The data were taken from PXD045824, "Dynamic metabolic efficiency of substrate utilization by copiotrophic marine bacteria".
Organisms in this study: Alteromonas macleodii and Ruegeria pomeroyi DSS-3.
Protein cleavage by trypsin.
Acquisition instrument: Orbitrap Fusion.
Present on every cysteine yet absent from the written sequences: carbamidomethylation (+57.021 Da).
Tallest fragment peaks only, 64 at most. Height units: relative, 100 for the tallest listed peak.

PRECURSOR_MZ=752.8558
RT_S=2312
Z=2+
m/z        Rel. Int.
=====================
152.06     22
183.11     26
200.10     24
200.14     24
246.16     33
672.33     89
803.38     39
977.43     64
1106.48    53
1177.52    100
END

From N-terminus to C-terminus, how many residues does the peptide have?
The peptide is 14 residues long.

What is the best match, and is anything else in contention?
KAQAESSMPEAEAR 99%

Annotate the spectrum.
183.11 b2-NH3, 200.10 int AQ, 200.14 b2, 246.16 y2, 672.33 y6, 803.38 y7, 977.43 y9, 1106.48 y10, 1177.52 y11